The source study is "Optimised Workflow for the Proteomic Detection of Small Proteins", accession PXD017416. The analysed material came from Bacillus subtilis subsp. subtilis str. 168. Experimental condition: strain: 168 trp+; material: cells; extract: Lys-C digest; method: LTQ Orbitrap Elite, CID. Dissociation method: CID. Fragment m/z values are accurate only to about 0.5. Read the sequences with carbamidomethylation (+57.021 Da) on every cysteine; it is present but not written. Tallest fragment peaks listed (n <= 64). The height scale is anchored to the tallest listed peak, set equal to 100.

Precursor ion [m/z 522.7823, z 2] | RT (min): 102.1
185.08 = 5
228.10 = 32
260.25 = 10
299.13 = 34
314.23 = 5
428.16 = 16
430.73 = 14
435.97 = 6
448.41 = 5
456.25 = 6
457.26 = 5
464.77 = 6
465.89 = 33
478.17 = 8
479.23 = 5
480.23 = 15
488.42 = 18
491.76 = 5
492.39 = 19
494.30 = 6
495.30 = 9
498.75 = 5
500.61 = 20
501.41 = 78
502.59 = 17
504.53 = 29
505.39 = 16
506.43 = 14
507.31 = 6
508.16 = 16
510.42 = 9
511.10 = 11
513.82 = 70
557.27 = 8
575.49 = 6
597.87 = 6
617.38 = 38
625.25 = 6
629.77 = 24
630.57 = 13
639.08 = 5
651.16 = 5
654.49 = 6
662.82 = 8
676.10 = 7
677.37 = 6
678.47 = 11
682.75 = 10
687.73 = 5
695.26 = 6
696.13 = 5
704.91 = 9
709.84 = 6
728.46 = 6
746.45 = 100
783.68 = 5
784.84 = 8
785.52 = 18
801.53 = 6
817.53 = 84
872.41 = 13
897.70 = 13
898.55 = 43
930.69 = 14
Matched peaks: 260.25 y2 +LK | 488.42 y4 +DL | 617.38 y5 +E | 746.45 y6 +E | 817.53 y7 +A | 930.69 y8 +L | 465.89 y8++ | 228.10 b2 +[+43.0058]-AL | 299.13 b3 +A | 428.16 b4 +E | 557.27 b5 +E | 785.52 b7 +DL | 898.55 b8 +L | 728.46 y6-H2O | 654.49 b6-H2O | 513.82 precursor-H2O++
Candidate peptides:
#1 [+43.0058]-ALAEEDLLK: probable
Modifications: carbamylation on the N-terminus
Monoisotopic mass: 1043.5499 Da
Precursor error: +0.1 ppm
Explained intensity: 50%
Cleavages seen: 7 of 8
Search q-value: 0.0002
Species: Bacillus subtilis